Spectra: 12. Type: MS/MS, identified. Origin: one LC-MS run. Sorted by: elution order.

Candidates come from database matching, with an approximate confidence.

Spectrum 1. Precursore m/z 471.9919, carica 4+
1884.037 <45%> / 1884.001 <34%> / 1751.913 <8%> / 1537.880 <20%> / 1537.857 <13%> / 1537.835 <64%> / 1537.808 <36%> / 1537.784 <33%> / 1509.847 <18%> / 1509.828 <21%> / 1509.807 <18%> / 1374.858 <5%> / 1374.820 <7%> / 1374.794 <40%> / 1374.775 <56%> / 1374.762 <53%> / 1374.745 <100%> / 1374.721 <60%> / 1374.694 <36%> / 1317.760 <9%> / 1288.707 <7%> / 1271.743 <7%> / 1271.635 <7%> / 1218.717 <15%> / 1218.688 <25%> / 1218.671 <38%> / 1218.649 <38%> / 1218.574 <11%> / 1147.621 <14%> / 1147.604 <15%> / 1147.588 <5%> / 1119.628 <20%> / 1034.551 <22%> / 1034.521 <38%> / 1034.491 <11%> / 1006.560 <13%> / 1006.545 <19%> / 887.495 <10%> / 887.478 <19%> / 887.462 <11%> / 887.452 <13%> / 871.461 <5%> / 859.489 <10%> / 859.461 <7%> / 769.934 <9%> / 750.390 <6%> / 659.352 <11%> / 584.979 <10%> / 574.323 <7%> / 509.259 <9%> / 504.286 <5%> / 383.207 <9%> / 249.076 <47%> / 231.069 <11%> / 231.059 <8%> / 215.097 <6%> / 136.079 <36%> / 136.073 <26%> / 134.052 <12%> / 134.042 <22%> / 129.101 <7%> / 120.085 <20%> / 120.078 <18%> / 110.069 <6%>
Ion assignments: 134.042 y1 | 129.101 b2^2+ | 574.323 b5 | 1034.521 b9 | 1147.621 b10 | 383.207 b10^3+ | 1317.760 b12 | 659.352 b12^2+ | 1374.745 b13 | 1751.913 b16 | 509.259 b9-NH3^2+ | 1006.545 a9 | 1119.628 a10 | 120.078 imm. F
Match: KKMGEFELAIVAGEFTD (fairly high, 90%)
Matched intensity: 22% | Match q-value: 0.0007

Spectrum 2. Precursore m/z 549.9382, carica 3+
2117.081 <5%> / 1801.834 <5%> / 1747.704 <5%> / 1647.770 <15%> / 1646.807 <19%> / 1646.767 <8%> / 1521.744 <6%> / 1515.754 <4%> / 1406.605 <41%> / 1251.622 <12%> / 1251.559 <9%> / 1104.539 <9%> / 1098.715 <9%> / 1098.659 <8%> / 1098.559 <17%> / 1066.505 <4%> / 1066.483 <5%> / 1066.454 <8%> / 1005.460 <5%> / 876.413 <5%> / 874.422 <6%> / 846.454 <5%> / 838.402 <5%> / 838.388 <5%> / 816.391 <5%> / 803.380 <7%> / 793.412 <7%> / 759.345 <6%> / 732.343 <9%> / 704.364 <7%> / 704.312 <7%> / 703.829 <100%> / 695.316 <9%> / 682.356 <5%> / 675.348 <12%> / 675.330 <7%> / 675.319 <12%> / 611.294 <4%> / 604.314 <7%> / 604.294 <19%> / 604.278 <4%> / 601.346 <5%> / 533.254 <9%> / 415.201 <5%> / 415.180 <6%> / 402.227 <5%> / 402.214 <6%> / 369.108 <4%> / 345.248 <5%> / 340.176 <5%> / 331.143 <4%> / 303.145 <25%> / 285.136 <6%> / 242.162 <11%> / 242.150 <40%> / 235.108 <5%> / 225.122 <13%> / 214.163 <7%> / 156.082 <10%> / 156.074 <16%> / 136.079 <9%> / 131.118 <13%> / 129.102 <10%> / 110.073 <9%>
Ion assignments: 156.074 y1 | 303.145 y2 | 402.214 y3 | 533.254 y4 | 604.294 y5 | 675.330 y6 | 838.388 y7 | 1066.483 y9 | 703.829 y12^2+ | 242.150 b2 | 285.136 y2-H2O | 695.316 y12-NH3^2+ | 759.345 y13-NH3^2+ | 225.122 b2-NH3 | 340.176 b6-NH3^2+ | 235.108 YA internal | 110.073 imm. H
Match: IQPDKNNYAAMVFH (high, 99%)
Matched intensity: 42% | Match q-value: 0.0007

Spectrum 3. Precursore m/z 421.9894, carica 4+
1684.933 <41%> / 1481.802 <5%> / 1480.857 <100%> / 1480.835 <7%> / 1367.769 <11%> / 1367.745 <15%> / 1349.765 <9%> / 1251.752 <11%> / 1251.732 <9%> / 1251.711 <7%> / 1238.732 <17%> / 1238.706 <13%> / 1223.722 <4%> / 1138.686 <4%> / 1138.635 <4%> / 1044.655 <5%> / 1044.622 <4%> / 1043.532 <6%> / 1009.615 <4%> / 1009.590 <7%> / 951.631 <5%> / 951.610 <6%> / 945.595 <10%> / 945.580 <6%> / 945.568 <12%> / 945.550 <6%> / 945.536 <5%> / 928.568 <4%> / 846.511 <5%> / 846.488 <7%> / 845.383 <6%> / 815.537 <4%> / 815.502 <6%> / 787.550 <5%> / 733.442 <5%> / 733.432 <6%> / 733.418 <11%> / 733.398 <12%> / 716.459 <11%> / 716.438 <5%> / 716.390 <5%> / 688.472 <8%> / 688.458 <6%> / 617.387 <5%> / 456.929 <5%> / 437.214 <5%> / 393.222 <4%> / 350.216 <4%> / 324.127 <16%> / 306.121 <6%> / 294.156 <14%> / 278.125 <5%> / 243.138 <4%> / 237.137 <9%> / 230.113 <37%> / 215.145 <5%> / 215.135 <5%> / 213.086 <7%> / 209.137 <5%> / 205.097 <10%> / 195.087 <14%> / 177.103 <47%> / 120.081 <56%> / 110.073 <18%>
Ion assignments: 230.113 y2 | 733.418 y6 | 846.488 y7 | 945.568 y8 | 1044.622 y9 | 1238.706 y11 | 1367.745 y12 | 1480.835 y13 | 205.097 b2 | 213.086 y2-NH3 | 716.390 y6-NH3 | 1349.765 y12-H2O | 177.103 a2 | 1684.933 precursor | 294.156 GHV internal | 306.121 EGH-H2O internal | 324.127 EGH internal | 393.222 GHVV internal | 437.214 IEGH internal | 110.073 imm. H | 120.081 imm. F
Match: GFIEGHVVIPRIHPN (high, 99%)
Matched intensity: 48% | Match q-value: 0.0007

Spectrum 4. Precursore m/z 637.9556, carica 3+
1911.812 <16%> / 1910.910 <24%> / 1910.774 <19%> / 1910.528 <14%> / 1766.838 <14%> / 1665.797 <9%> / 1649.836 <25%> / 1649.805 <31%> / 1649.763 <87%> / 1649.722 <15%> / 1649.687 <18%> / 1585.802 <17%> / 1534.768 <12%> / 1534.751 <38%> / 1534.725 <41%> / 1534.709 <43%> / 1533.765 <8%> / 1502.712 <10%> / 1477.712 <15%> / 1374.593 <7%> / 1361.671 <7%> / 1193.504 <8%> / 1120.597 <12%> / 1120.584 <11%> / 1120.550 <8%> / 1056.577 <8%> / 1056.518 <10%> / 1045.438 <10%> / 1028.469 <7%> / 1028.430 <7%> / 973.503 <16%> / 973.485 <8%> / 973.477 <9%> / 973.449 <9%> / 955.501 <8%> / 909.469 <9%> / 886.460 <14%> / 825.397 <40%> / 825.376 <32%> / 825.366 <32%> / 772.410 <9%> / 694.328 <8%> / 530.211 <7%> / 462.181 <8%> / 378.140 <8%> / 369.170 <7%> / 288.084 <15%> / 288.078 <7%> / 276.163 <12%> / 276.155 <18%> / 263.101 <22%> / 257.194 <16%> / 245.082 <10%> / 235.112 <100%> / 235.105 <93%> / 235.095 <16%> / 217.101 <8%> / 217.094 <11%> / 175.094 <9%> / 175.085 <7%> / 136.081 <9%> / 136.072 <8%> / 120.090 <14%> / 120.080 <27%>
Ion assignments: 276.155 y2 | 369.170 y6^2+ | 973.477 y8 | 1120.550 y9 | 1477.712 y12 | 1534.725 y13 | 1649.763 y14 | 825.376 y14^2+ | 263.101 b2 | 378.140 b3 | 772.410 y7-CH4SO | 909.469 y8-CH4SO | 235.105 a2 | 288.084 DGD internal | 120.080 imm. F
Match: DFDGDEIFHVDM(+15.99)AKKE (fairly high, 90%)
Matched intensity: 34% | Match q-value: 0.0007

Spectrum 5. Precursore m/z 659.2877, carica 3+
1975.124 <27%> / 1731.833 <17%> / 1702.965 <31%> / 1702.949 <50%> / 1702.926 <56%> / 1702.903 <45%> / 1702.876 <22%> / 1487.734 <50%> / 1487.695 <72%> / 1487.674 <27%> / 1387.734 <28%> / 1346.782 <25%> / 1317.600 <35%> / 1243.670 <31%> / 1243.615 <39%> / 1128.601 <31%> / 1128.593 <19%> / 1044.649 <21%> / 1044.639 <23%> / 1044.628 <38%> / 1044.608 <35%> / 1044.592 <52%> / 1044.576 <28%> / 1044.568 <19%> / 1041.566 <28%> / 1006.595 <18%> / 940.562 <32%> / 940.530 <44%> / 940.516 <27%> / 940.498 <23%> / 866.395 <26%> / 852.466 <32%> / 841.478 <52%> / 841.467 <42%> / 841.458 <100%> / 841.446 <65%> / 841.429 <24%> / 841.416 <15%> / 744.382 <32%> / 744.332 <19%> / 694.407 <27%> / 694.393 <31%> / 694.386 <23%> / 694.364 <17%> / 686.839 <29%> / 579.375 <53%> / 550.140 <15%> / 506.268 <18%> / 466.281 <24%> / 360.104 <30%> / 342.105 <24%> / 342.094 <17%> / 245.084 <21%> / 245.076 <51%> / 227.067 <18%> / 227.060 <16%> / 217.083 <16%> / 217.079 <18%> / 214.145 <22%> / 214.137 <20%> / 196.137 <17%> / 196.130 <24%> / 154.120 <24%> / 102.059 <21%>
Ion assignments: 466.281 y3 | 579.375 y4 | 694.386 y5 | 841.458 y6 | 940.530 y7 | 1041.566 y8 | 1128.601 y9 | 1243.615 y10 | 686.839 y11^2+ | 1487.695 y12 | 744.332 y12^2+ | 866.395 y14^2+ | 245.076 b2 | 360.104 b3 | 227.067 b2-H2O | 342.094 b3-H2O | 217.083 a2
Match: EDDEDEDSTVFDIKYR (high, 99%)
Matched intensity: 31% | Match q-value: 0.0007

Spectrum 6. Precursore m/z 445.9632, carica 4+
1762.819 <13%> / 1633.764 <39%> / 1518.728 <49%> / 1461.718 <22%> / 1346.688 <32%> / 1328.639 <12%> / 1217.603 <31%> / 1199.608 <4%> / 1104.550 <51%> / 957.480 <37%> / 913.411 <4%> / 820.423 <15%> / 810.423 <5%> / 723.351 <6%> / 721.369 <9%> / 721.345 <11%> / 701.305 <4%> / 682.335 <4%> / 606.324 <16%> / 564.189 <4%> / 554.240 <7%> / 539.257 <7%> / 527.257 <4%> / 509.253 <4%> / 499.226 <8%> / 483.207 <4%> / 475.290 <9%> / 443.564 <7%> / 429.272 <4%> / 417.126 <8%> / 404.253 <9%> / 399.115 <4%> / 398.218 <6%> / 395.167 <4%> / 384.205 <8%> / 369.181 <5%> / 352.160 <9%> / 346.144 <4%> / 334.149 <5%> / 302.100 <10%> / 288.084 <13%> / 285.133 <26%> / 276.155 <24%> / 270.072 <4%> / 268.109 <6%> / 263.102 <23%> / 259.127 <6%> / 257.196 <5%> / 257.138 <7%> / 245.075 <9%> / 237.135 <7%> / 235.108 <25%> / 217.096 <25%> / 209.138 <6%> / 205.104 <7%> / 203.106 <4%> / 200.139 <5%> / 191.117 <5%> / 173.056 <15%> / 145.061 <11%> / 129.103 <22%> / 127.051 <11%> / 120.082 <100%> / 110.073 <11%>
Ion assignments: 276.155 y2 | 404.253 y3 | 475.290 y4 | 606.324 y5 | 721.345 y6 | 820.423 y7 | 957.480 y8 | 1104.550 y9 | 1217.603 y10 | 1346.688 y11 | 1461.718 y12 | 1518.728 y13 | 263.102 b2 | 564.189 b5 | 1633.764 b14 | 259.127 y2-NH3 | 1199.608 y10-H2O | 1328.639 y11-H2O | 417.126 b4-H2O | 235.108 a2 | 145.061 DG-CO internal | 173.056 DG internal | 200.139 AK internal | 209.138 HV-CO internal | 237.135 HV internal | 245.075 DE internal | 257.138 FH-CO internal | 257.196 KK internal | 285.133 FH internal | 288.084 DGD internal | 302.100 GDE internal | 346.144 VDM internal | 352.160 HVD internal | 384.205 FHV internal | 398.218 IFH internal | 483.207 HVDM internal | 499.226 FHVD internal | 527.257 EIFH internal | 110.073 imm. H | 120.082 imm. F
Match: FDGDEIFHVDMAKKE (high, 99%)
Matched intensity: 80% | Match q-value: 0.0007

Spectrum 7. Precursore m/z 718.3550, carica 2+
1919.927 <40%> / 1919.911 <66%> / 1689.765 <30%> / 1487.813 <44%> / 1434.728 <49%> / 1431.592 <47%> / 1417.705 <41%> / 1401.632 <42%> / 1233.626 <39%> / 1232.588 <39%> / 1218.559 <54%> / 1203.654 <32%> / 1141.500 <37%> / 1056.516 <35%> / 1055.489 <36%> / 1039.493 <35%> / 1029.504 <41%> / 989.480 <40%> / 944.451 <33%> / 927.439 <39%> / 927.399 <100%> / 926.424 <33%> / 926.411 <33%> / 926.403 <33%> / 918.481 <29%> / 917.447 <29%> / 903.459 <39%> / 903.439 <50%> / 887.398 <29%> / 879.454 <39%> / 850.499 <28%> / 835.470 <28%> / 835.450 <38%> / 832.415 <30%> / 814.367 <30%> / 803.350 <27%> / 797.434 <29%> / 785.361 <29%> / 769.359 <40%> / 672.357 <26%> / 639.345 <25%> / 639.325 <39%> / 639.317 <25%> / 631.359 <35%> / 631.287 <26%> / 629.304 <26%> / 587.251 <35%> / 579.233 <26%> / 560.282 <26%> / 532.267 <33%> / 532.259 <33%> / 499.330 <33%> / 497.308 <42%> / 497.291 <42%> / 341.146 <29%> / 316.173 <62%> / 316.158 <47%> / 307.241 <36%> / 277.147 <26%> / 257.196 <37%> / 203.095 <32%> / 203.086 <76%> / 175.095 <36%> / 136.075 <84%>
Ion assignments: 532.267 y5 | 918.481 y9 | 989.480 y10 | 1233.626 y12 | 203.086 b2 | 316.173 b3 | 1232.588 b12 | 814.367 y8-NH3 | 587.251 b6-H2O | 175.095 a2
Match: MALMASLDAEKAQG (fairly high, 90%)
Matched intensity: 17% | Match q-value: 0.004

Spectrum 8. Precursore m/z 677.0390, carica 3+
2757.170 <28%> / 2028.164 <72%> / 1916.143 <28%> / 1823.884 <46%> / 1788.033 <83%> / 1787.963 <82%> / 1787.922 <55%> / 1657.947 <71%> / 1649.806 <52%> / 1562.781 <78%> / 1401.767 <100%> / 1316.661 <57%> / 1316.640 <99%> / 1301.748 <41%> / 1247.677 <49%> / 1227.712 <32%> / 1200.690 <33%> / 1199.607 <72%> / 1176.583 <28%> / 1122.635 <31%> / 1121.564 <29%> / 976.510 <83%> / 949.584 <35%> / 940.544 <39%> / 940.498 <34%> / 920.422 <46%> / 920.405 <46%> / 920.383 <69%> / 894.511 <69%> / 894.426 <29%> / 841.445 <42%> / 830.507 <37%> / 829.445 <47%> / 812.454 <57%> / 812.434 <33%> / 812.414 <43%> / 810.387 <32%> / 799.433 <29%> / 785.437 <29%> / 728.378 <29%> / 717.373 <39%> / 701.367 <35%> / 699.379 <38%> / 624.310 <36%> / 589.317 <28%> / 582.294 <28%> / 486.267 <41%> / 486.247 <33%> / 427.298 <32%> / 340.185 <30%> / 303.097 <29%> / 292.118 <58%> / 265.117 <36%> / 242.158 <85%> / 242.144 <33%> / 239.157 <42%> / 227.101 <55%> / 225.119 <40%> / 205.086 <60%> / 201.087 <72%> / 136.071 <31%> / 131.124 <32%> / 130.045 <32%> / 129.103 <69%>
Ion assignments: 486.247 y4 | 701.367 y6 | 829.445 y7 | 976.510 y8 | 1301.748 y11 | 1787.963 y16 | 894.511 y16^2+ | 242.144 b2 | 728.378 b7 | 841.445 b8 | 940.498 b9 | 1200.690 b11 | 130.045 y1-NH3 | 812.414 y7-NH3 | 225.119 b2-NH3 | 699.379 b13-H2O^2+ | 812.434 b15-NH3^2+ | 340.185 PEI internal
Match: LQADDGKIVIFQSKPEIQ (fairly high, 90%)
Matched intensity: 26% | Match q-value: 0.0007

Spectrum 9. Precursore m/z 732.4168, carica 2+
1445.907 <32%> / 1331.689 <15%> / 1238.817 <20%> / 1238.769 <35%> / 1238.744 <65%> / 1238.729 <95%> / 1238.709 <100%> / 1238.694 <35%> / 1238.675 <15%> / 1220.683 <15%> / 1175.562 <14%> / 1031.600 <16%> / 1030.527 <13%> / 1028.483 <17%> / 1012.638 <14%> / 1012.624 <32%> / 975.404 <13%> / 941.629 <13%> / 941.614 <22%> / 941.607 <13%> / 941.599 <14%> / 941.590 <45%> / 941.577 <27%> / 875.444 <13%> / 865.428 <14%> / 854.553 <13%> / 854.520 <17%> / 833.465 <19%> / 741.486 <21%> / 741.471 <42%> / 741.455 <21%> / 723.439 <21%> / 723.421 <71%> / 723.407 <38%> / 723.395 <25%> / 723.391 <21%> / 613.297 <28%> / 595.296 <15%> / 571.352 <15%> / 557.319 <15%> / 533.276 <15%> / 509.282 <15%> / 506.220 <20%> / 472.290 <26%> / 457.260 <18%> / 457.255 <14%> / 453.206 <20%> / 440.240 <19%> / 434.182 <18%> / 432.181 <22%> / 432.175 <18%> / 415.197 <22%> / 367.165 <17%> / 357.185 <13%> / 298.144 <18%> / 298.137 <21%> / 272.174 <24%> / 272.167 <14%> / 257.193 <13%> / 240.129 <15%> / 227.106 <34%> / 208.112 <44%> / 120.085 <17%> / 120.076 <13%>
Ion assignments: 272.174 y2 | 472.290 y4 | 571.352 y5 | 741.455 y7 | 854.553 y8 | 941.577 y9 | 1012.624 y10 | 1238.709 y12 | 723.391 b7 | 723.439 y7-H2O | 1220.683 y12-H2O | 208.112 b2-H2O | 506.220 b5-NH3 | 875.444 b9-H2O | 723.407 precursor-H2O^2+ | 272.167 ASI internal | 298.144 PEA internal
Match: QPPEASIAVVSIPR (high, 99%)
Matched intensity: 30% | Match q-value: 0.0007

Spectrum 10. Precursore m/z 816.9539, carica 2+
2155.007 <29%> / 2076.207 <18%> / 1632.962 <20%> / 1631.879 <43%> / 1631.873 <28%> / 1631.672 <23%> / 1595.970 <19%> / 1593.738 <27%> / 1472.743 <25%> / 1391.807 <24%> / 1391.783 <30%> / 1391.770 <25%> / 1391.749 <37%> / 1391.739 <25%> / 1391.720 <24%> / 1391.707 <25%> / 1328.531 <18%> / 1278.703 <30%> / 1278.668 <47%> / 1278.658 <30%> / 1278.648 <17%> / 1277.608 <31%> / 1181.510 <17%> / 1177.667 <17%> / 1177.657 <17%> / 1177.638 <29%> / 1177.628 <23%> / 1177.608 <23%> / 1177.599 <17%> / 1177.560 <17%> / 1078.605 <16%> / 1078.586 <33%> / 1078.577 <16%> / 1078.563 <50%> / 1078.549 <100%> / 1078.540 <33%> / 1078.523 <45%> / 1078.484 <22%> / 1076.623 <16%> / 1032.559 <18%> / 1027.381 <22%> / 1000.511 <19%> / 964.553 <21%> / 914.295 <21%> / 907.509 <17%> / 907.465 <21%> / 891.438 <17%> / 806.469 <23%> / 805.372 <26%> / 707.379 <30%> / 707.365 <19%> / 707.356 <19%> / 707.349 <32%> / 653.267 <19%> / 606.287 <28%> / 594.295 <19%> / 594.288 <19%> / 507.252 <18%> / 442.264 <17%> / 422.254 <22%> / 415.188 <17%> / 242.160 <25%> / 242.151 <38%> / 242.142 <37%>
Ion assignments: 507.252 y5 | 594.288 y6 | 707.365 y7 | 907.465 y9 | 1078.549 y11 | 1177.608 y12 | 1278.668 y13 | 1391.749 y14 | 242.151 b2
Match: LQITVNGTVLSSSGTR (high, 99%)
Matched intensity: 19% | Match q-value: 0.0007

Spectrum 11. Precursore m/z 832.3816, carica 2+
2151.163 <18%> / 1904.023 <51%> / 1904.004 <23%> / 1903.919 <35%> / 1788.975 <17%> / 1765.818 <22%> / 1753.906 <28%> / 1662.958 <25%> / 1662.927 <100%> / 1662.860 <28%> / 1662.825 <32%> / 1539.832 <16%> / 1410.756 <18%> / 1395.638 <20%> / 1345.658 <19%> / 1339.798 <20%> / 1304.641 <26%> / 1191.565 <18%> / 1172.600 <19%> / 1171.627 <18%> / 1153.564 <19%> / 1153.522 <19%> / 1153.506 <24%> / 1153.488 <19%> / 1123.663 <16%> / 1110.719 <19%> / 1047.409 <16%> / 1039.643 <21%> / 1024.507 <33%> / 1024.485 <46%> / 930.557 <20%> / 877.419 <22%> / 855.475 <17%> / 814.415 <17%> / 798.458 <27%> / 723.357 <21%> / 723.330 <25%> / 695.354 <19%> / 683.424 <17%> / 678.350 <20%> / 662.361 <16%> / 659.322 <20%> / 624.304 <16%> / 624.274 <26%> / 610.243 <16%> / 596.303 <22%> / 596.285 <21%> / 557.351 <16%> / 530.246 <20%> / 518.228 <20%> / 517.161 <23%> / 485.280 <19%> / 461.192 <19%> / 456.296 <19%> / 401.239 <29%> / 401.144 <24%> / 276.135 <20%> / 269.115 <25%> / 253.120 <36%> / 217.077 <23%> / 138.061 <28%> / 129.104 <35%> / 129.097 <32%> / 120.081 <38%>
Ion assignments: 269.115 y2 | 1153.564 y10 | 624.274 b6 | 723.330 b7 | 1024.485 b10 | 1153.506 b11 | 1395.638 b13 | 877.419 b9-H2O | 596.285 a6 | 695.354 a7
Match: SNHDGIVTAEELESY (fairly high, 90%)
Matched intensity: 16% | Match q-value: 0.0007

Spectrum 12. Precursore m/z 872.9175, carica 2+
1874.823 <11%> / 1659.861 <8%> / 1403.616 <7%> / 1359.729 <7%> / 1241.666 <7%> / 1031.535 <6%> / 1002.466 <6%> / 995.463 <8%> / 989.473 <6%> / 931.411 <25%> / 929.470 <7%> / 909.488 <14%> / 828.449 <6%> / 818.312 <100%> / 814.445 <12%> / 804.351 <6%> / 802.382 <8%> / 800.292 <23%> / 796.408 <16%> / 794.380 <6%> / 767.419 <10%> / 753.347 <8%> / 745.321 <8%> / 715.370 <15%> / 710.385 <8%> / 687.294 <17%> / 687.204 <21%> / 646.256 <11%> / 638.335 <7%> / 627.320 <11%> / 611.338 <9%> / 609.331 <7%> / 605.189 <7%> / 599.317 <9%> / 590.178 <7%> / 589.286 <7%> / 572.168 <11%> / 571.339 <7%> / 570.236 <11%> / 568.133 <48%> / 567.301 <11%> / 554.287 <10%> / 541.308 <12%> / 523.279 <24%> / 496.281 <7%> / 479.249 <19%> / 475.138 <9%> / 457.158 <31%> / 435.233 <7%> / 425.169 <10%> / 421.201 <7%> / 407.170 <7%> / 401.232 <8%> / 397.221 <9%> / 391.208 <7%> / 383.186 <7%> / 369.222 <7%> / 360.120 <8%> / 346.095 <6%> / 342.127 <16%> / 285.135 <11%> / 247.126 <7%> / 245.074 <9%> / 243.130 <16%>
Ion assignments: 247.126 y2 | 818.312 y7 | 931.411 y8 | 1002.466 y9 | 1403.616 y13 | 243.130 b2 | 541.308 b5 | 814.445 b8 | 800.292 y7-H2O | 523.279 b5-H2O | 796.408 b8-H2O | 909.488 b9-H2O | 346.095 DDD internal | 457.158 PDED internal | 475.138 DEDD internal
Match: LEVAQTTALPDEDDDL (fairly high, 90%)
Matched intensity: 39% | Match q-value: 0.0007

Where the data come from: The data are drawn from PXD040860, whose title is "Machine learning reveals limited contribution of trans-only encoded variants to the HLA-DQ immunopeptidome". The origin of the sample is Homo sapiens. Proteolytic digestion was not part of the sample preparation. The peptides were measured on TripleTOF 5600.